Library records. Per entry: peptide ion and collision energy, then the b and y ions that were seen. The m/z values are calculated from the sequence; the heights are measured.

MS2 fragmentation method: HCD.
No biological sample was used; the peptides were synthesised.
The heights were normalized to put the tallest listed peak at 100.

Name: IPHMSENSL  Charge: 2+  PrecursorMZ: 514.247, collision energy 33
110.071 16 imm H
132.102 100 y1
211.144 14 b2
219.134 85 y2
333.177 2 y3
348.163 3 b6²⁺
348.203 29 b3
405.184 8 b7²⁺
448.700 17 b8²⁺
479.243 22 b4
566.276 12 b5
695.318 40 b6
809.361 71 b7
817.351 5 y7
896.393 45 b8
914.404 14 y8

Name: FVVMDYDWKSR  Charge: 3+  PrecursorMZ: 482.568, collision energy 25
247.144 20 b2
262.151 3 y2
288.666 3 y4²⁺
346.213 1 b3
390.246 2 y3
427.711 7 y6²⁺
485.225 10 y7²⁺
550.745 35 y8²⁺
576.325 5 y4
600.279 100 y9²⁺
649.814 11 y10²⁺
691.352 6 y5
854.416 5 y6
969.442 17 y7
1100.483 4 y8

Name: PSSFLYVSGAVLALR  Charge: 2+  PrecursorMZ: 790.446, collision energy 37
175.119 22 y1
185.092 16 b2
272.124 24 b3
288.203 3 y2
359.240 3 y3
419.193 23 b4
472.324 5 y4
532.277 11 b5
571.393 2 y5
642.430 3 y6
695.340 5 b6
699.451 21 y7
786.483 71 y8
885.552 70 y9
1048.615 100 y10
1161.699 40 y11
1308.767 11 y12
1395.799 13 y13
1482.832 13 y14

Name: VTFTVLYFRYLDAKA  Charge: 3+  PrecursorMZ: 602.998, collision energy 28
145.097 2 y3²⁺
201.123 53 b2
218.150 13 y2
289.187 34 y3
348.192 4 b3
404.214 5 y4
449.239 5 b4
492.269 2 y8²⁺
517.298 2 y5
548.308 2 b5
564.316 5 b9²⁺
573.801 11 y9²⁺
630.343 26 y10²⁺
661.392 1 b6
679.877 30 y11²⁺
730.401 50 y12²⁺
795.422 8 b13²⁺
803.935 100 y13²⁺
836.462 2 y7
854.459 42 y14²⁺
983.531 5 y8
1146.594 8 y9
1259.678 6 y10
1358.747 2 y11
1459.794 1 y12